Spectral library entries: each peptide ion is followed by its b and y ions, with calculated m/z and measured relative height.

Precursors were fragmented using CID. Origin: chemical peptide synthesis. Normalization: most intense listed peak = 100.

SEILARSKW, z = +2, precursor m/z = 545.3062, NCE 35
Mz:205.097 y:18 assignment:y1
Mz:217.082 y:56 assignment:b2
Mz:324.185 y:1 assignment:y5^2+
Mz:330.166 y:44 assignment:b3
Mz:333.192 y:4 assignment:y2
Mz:335.698 y:1 assignment:b6^2+
Mz:379.214 y:1 assignment:b7^2+
Mz:380.727 y:12 assignment:y6^2+
Mz:420.224 y:9 assignment:y3
Mz:437.269 y:100 assignment:y7^2+
Mz:443.250 y:57 assignment:b4
Mz:443.261 y:57 assignment:b8^2+
Mz:501.790 y:5 assignment:y8^2+
Mz:514.287 y:4 assignment:b5
Mz:576.325 y:25 assignment:y4
Mz:647.362 y:79 assignment:y5
Mz:670.388 y:31 assignment:b6
Mz:757.420 y:10 assignment:b7
Mz:760.446 y:77 assignment:y6
Mz:873.531 y:33 assignment:y7
Mz:885.515 y:64 assignment:b8
Mz:1002.573 y:1 assignment:y8

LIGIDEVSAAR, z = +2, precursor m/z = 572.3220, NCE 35
Mz:175.119 y:1 assignment:y1
Mz:227.175 y:17 assignment:b2
Mz:246.156 y:2 assignment:y2
Mz:284.197 y:10 assignment:b3
Mz:317.193 y:4 assignment:y3
Mz:374.185 y:1 assignment:y7^2+
Mz:397.281 y:10 assignment:b4
Mz:404.225 y:17 assignment:y4
Mz:430.727 y:1 assignment:y8^2+
Mz:459.238 y:2 assignment:y9^2+
Mz:503.294 y:10 assignment:y5
Mz:512.308 y:7 assignment:b5
Mz:515.780 y:8 assignment:y10^2+
Mz:632.336 y:11 assignment:y6
Mz:641.350 y:3 assignment:b6
Mz:740.419 y:7 assignment:b7
Mz:747.363 y:55 assignment:y7
Mz:827.451 y:2 assignment:b8
Mz:860.447 y:6 assignment:y8
Mz:898.488 y:2 assignment:b9
Mz:917.469 y:100 assignment:y9
Mz:969.525 y:2 assignment:b10
Mz:1030.553 y:1 assignment:y10

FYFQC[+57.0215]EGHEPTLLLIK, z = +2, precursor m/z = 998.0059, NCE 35
Mz:311.139 y:4 assignment:b2
Mz:373.281 y:15 assignment:y3
Mz:458.207 y:4 assignment:b3
Mz:486.365 y:10 assignment:y4
Mz:532.329 y:10 assignment:y9^2+
Mz:586.266 y:10 assignment:b4
Mz:599.449 y:6 assignment:y5
Mz:599.735 y:6 assignment:b9^2+
Mz:625.361 y:5 assignment:y11^2+
Mz:648.261 y:8 assignment:b10^2+
Mz:698.785 y:7 assignment:b11^2+
Mz:700.497 y:4 assignment:y6
Mz:705.376 y:12 assignment:y12^2+
Mz:746.297 y:26 assignment:b5
Mz:755.327 y:23 assignment:b12^2+
Mz:769.406 y:6 assignment:y13^2+
Mz:797.549 y:88 assignment:y7
Mz:811.869 y:43 assignment:b13^2+
Mz:842.940 y:77 assignment:y14^2+
Mz:868.411 y:26 assignment:b14^2+
Mz:875.339 y:10 assignment:b6
Mz:924.953 y:16 assignment:b15^2+
Mz:926.592 y:53 assignment:y8
Mz:932.361 y:8 assignment:b7
Mz:1063.651 y:27 assignment:y9
Mz:1069.420 y:40 assignment:b8
Mz:1120.672 y:54 assignment:y10
Mz:1198.462 y:100 assignment:b9
Mz:1249.715 y:29 assignment:y11
Mz:1295.515 y:3 assignment:b10
Mz:1396.563 y:8 assignment:b11
Mz:1409.746 y:45 assignment:y12
Mz:1509.647 y:31 assignment:b12
Mz:1537.804 y:6 assignment:y13
Mz:1622.731 y:42 assignment:b13
Mz:1684.873 y:3 assignment:y14
Mz:1735.815 y:52 assignment:b14
Mz:1848.899 y:20 assignment:b15

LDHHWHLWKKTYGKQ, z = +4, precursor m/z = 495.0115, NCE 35
Mz:147.076 y:7 assignment:y1
Mz:168.417 y:1 assignment:b4^3+
Mz:183.592 y:3 assignment:b3^2+
Mz:229.118 y:6 assignment:b2
Mz:230.443 y:1 assignment:b5^3+
Mz:242.138 y:1 assignment:y6^3+
Mz:248.132 y:4 assignment:y4^2+
Mz:252.122 y:1 assignment:b4^2+
Mz:275.171 y:7 assignment:y2
Mz:276.130 y:1 assignment:b6^3+
Mz:298.656 y:5 assignment:y5^2+
Mz:332.193 y:10 assignment:y3
Mz:345.161 y:2 assignment:b5^2+
Mz:366.177 y:6 assignment:b3
Mz:384.557 y:7 assignment:y9^3+
Mz:418.549 y:3 assignment:b9^3+
Mz:426.751 y:4 assignment:y7^2+
Mz:430.244 y:18 assignment:y10^3+
Mz:470.233 y:7 assignment:b7^2+
Mz:492.270 y:1 assignment:y11^3+
Mz:495.256 y:2 assignment:y4
Mz:503.236 y:11 assignment:b4
Mz:519.790 y:13 assignment:y8^2+
Mz:537.956 y:42 assignment:y12^3+
Mz:549.284 y:3 assignment:b12^3+
Mz:563.273 y:3 assignment:b8^2+
Mz:568.292 y:7 assignment:b13^3+
Mz:576.332 y:42 assignment:y9^2+
Mz:596.304 y:26 assignment:y5
Mz:610.990 y:100 assignment:b14^3+
Mz:627.320 y:9 assignment:b9^2+
Mz:644.862 y:12 assignment:y10^2+
Mz:689.315 y:4 assignment:b5
Mz:691.367 y:10 assignment:b10^2+
Mz:724.399 y:7 assignment:y6
Mz:737.901 y:8 assignment:y11^2+
Mz:806.431 y:5 assignment:y12^2+
Mz:823.423 y:1 assignment:b12^2+
Mz:826.374 y:4 assignment:b6
Mz:851.934 y:2 assignment:b13^2+
Mz:852.494 y:3 assignment:y7
Mz:932.474 y:1 assignment:y14^2+
Mz:939.458 y:2 assignment:b7
Mz:1038.573 y:1 assignment:y8
Mz:1125.538 y:1 assignment:b8
Mz:1151.657 y:1 assignment:y9
Mz:1253.633 y:1 assignment:b9
Mz:1288.716 y:1 assignment:y10

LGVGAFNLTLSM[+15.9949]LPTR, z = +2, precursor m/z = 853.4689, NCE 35
Mz:270.181 y:1 assignment:b3
Mz:276.167 y:1 assignment:y2
Mz:327.203 y:1 assignment:b4
Mz:373.219 y:40 assignment:y3
Mz:398.240 y:5 assignment:b5
Mz:486.303 y:30 assignment:y4
Mz:524.297 y:1 assignment:y9^2+
Mz:545.308 y:7 assignment:b6
Mz:581.318 y:1 assignment:y10^2+
Mz:633.339 y:23 assignment:y5
Mz:654.853 y:1 assignment:y11^2+
Mz:659.351 y:6 assignment:b7
Mz:690.371 y:1 assignment:y12^2+
Mz:718.882 y:4 assignment:y13^2+
Mz:720.371 y:85 assignment:y6
Mz:768.416 y:13 assignment:y14^2+
Mz:772.435 y:17 assignment:b8
Mz:796.927 y:4 assignment:y15^2+
Mz:833.455 y:46 assignment:y7
Mz:873.483 y:6 assignment:b9
Mz:934.503 y:100 assignment:y8
Mz:986.567 y:16 assignment:b10
Mz:1047.587 y:35 assignment:y9
Mz:1073.599 y:5 assignment:b11
Mz:1161.630 y:50 assignment:y10
Mz:1220.634 y:8 assignment:b12
Mz:1308.698 y:33 assignment:y11
Mz:1333.718 y:23 assignment:b13
Mz:1379.735 y:5 assignment:y12
Mz:1430.771 y:1 assignment:b14
Mz:1436.757 y:6 assignment:y13
Mz:1531.819 y:2 assignment:b15
Mz:1535.825 y:1 assignment:y14

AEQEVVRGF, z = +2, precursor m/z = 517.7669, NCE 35
Mz:166.086 y:7 assignment:y1
Mz:201.087 y:14 assignment:b2
Mz:223.108 y:30 assignment:y2
Mz:239.642 y:1 assignment:y4^2+
Mz:289.176 y:1 assignment:y5^2+
Mz:329.146 y:16 assignment:b3
Mz:379.209 y:76 assignment:y3
Mz:406.717 y:14 assignment:b7^2+
Mz:417.727 y:100 assignment:y7^2+
Mz:435.227 y:10 assignment:b8^2+
Mz:458.188 y:21 assignment:b4
Mz:478.277 y:83 assignment:y4
Mz:482.248 y:4 assignment:y8^2+
Mz:557.257 y:47 assignment:b5
Mz:577.346 y:37 assignment:y5
Mz:656.325 y:37 assignment:b6
Mz:706.388 y:41 assignment:y6
Mz:812.426 y:54 assignment:b7
Mz:834.447 y:25 assignment:y7
Mz:869.448 y:10 assignment:b8

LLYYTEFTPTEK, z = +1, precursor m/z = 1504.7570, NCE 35
Mz:474.256 y:96 assignment:y4
Mz:553.302 y:4 assignment:b4
Mz:575.304 y:74 assignment:y5
Mz:654.350 y:11 assignment:b5
Mz:722.372 y:100 assignment:y6
Mz:783.392 y:25 assignment:b6
Mz:851.415 y:59 assignment:y7
Mz:930.461 y:32 assignment:b7
Mz:952.462 y:66 assignment:y8
Mz:1031.508 y:63 assignment:b8
Mz:1115.526 y:73 assignment:y9
Mz:1128.561 y:6 assignment:b9
Mz:1229.609 y:5 assignment:b10
Mz:1278.589 y:77 assignment:y10
Mz:1358.651 y:22 assignment:b11
Mz:1391.673 y:12 assignment:y11

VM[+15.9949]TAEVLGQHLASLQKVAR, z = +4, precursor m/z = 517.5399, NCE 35
Mz:158.445 y:1 assignment:y4^3+
Mz:173.116 y:1 assignment:y3^2+
Mz:175.119 y:1 assignment:y1
Mz:201.131 y:1 assignment:y5^3+
Mz:237.163 y:1 assignment:y4^2+
Mz:246.156 y:1 assignment:y2
Mz:247.111 y:6 assignment:b2
Mz:267.836 y:1 assignment:y7^3+
Mz:301.193 y:1 assignment:y5^2+
Mz:329.210 y:1 assignment:y9^3+
Mz:345.224 y:2 assignment:y3
Mz:348.159 y:2 assignment:b3
Mz:357.735 y:1 assignment:y6^2+
Mz:374.896 y:3 assignment:y10^3+
Mz:401.251 y:3 assignment:y7^2+
Mz:417.582 y:1 assignment:y11^3+
Mz:419.196 y:1 assignment:b4
Mz:436.590 y:6 assignment:y12^3+
Mz:436.769 y:6 assignment:y8^2+
Mz:473.319 y:3 assignment:y4
Mz:474.284 y:5 assignment:y13^3+
Mz:493.311 y:11 assignment:y9^2+
Mz:507.307 y:8 assignment:y14^3+
Mz:541.769 y:1 assignment:b10^2+
Mz:548.238 y:1 assignment:b5
Mz:550.321 y:8 assignment:y15^3+
Mz:561.841 y:6 assignment:y10^2+
Mz:574.000 y:14 assignment:y16^3+
Mz:574.978 y:4 assignment:b16^3+
Mz:598.311 y:1 assignment:b11^2+
Mz:608.001 y:100 assignment:b17^3+
Mz:625.870 y:2 assignment:y11^2+
Mz:647.307 y:2 assignment:b6
Mz:654.381 y:22 assignment:y12^2+
Mz:656.695 y:10 assignment:y18^3+
Mz:677.345 y:1 assignment:b13^2+
Mz:710.923 y:17 assignment:y13^2+
Mz:714.462 y:1 assignment:y6
Mz:733.887 y:1 assignment:b14^2+
Mz:760.391 y:10 assignment:b7
Mz:760.457 y:10 assignment:y14^2+
Mz:797.917 y:1 assignment:b15^2+
Mz:801.494 y:1 assignment:y7
Mz:817.412 y:1 assignment:b8
Mz:824.978 y:14 assignment:y15^2+
Mz:860.497 y:2 assignment:y16^2+
Mz:861.964 y:1 assignment:b16^2+
Mz:872.531 y:1 assignment:y8
Mz:911.498 y:1 assignment:b17^2+
Mz:945.471 y:1 assignment:b9
Mz:984.538 y:1 assignment:y18^2+
Mz:985.615 y:1 assignment:y9
Mz:1122.674 y:1 assignment:y10

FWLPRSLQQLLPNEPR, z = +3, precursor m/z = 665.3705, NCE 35
Mz:201.111 y:1 assignment:y3^2+
Mz:258.132 y:1 assignment:y4^2+
Mz:272.172 y:3 assignment:y2
Mz:306.659 y:9 assignment:y5^2+
Mz:334.155 y:15 assignment:b2
Mz:350.700 y:1 assignment:b5^2+
Mz:363.201 y:3 assignment:y6^2+
Mz:394.216 y:1 assignment:b6^2+
Mz:401.214 y:1 assignment:y3
Mz:447.239 y:7 assignment:b3
Mz:450.758 y:1 assignment:b7^2+
Mz:515.257 y:5 assignment:y4
Mz:544.292 y:1 assignment:b4
Mz:547.801 y:2 assignment:y9^2+
Mz:578.817 y:13 assignment:b9^2+
Mz:604.343 y:2 assignment:y10^2+
Mz:612.310 y:100 assignment:y5
Mz:635.359 y:65 assignment:b10^2+
Mz:691.901 y:88 assignment:b11^2+
Mz:700.393 y:1 assignment:b5
Mz:725.394 y:14 assignment:y6
Mz:740.427 y:2 assignment:b12^2+
Mz:774.436 y:59 assignment:y13^2+
Mz:787.425 y:1 assignment:b6
Mz:797.449 y:1 assignment:b13^2+
Mz:830.978 y:44 assignment:y14^2+
Mz:838.478 y:5 assignment:y7
Mz:900.509 y:1 assignment:b7
Mz:910.496 y:1 assignment:b15^2+
Mz:924.018 y:2 assignment:y15^2+
Mz:966.537 y:2 assignment:y8
Mz:1028.568 y:1 assignment:b8
Mz:1094.595 y:1 assignment:y9
Mz:1156.626 y:1 assignment:b9
Mz:1207.679 y:1 assignment:y10
Mz:1269.710 y:2 assignment:b10
Mz:1382.794 y:2 assignment:b11
Mz:1450.812 y:1 assignment:y12

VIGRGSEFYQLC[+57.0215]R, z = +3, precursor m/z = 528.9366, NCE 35
Mz:168.078 y:1 assignment:y2^2+
Mz:175.119 y:4 assignment:y1
Mz:213.160 y:9 assignment:b2
Mz:224.620 y:2 assignment:y3^2+
Mz:242.156 y:1 assignment:b5^2+
Mz:270.181 y:1 assignment:b3
Mz:285.672 y:1 assignment:b6^2+
Mz:288.650 y:6 assignment:y4^2+
Mz:335.150 y:29 assignment:y2
Mz:350.193 y:3 assignment:b7^2+
Mz:370.181 y:31 assignment:y5^2+
Mz:423.727 y:11 assignment:b8^2+
Mz:426.282 y:3 assignment:b4
Mz:443.716 y:16 assignment:y6^2+
Mz:448.234 y:78 assignment:y3
Mz:483.304 y:2 assignment:b5
Mz:505.259 y:32 assignment:b9^2+
Mz:551.753 y:1 assignment:y8^2+
Mz:569.288 y:41 assignment:b10^2+
Mz:570.336 y:34 assignment:b6
Mz:576.292 y:76 assignment:y4
Mz:580.264 y:1 assignment:y9^2+
Mz:625.830 y:14 assignment:b11^2+
Mz:658.314 y:1 assignment:y10^2+
Mz:686.825 y:100 assignment:y11^2+
Mz:699.378 y:16 assignment:b7
Mz:705.845 y:10 assignment:b12^2+
Mz:739.356 y:24 assignment:y5
Mz:743.367 y:11 assignment:y12^2+
Mz:846.447 y:29 assignment:b8
Mz:886.424 y:4 assignment:y6
Mz:1009.510 y:7 assignment:b9
Mz:1015.467 y:1 assignment:y7
Mz:1137.569 y:2 assignment:b10
Mz:1159.520 y:1 assignment:y9
Mz:1250.653 y:1 assignment:b11

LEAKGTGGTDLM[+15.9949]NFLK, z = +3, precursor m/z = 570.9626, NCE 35
Mz:204.136 y:1 assignment:y3^2+
Mz:243.134 y:28 assignment:b2
Mz:250.147 y:1 assignment:b5^2+
Mz:260.197 y:8 assignment:y2
Mz:261.158 y:2 assignment:y4^2+
Mz:300.671 y:1 assignment:b6^2+
Mz:314.171 y:4 assignment:b3
Mz:329.182 y:1 assignment:b7^2+
Mz:334.675 y:2 assignment:y5^2+
Mz:391.217 y:17 assignment:y6^2+
Mz:407.265 y:5 assignment:y3
Mz:408.217 y:7 assignment:b9^2+
Mz:442.266 y:2 assignment:b4
Mz:448.731 y:11 assignment:y7^2+
Mz:465.730 y:29 assignment:b10^2+
Mz:499.255 y:13 assignment:y8^2+
Mz:499.287 y:13 assignment:b5
Mz:521.308 y:22 assignment:y4
Mz:522.272 y:21 assignment:b11^2+
Mz:527.766 y:5 assignment:y9^2+
Mz:556.276 y:6 assignment:y10^2+
Mz:600.335 y:5 assignment:b6
Mz:606.800 y:1 assignment:y11^2+
Mz:635.311 y:4 assignment:y12^2+
Mz:652.811 y:5 assignment:b13^2+
Mz:657.357 y:4 assignment:b7
Mz:668.344 y:47 assignment:y5
Mz:699.358 y:5 assignment:y13^2+
Mz:714.378 y:7 assignment:b8
Mz:726.345 y:99 assignment:b14^2+
Mz:734.877 y:100 assignment:y14^2+
Mz:781.428 y:27 assignment:y6
Mz:782.887 y:33 assignment:b15^2+
Mz:799.398 y:21 assignment:y15^2+
Mz:815.426 y:9 assignment:b9
Mz:896.455 y:16 assignment:y7
Mz:930.453 y:12 assignment:b10
Mz:997.502 y:1 assignment:y8
Mz:1043.537 y:2 assignment:b11
Mz:1054.524 y:1 assignment:y9
Mz:1111.545 y:1 assignment:y10
Mz:1190.572 y:1 assignment:b12
Mz:1212.593 y:1 assignment:y11
Mz:1269.614 y:1 assignment:y12
Mz:1304.615 y:1 assignment:b13

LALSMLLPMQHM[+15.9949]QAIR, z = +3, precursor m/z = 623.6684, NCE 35
Mz:175.119 y:1 assignment:y1
Mz:180.124 y:1 assignment:y3^2+
Mz:185.128 y:4 assignment:b2
Mz:244.153 y:1 assignment:y4^2+
Mz:288.203 y:1 assignment:y2
Mz:298.213 y:6 assignment:b3
Mz:359.240 y:1 assignment:y3
Mz:385.245 y:9 assignment:b4
Mz:386.200 y:2 assignment:y6^2+
Mz:450.229 y:1 assignment:y7^2+
Mz:487.299 y:1 assignment:y4
Mz:515.750 y:5 assignment:y8^2+
Mz:516.285 y:11 assignment:b5
Mz:564.276 y:100 assignment:y9^2+
Mz:618.336 y:1 assignment:b11^2+
Mz:629.369 y:4 assignment:b6
Mz:634.334 y:1 assignment:y5
Mz:677.360 y:38 assignment:y11^2+
Mz:691.853 y:1 assignment:b12^2+
Mz:742.453 y:35 assignment:b7
Mz:742.880 y:35 assignment:y12^2+
Mz:755.883 y:1 assignment:b13^2+
Mz:771.393 y:3 assignment:y6
Mz:786.396 y:73 assignment:y13^2+
Mz:791.401 y:2 assignment:b14^2+
Mz:839.506 y:1 assignment:b8
Mz:842.938 y:86 assignment:y14^2+
Mz:847.943 y:1 assignment:b15^2+
Mz:878.457 y:9 assignment:y15^2+
Mz:899.452 y:2 assignment:y7
Mz:970.546 y:1 assignment:b9
Mz:1030.492 y:1 assignment:y8
Mz:1098.605 y:1 assignment:b10
Mz:1127.545 y:1 assignment:y9
Mz:1510.758 y:1 assignment:b13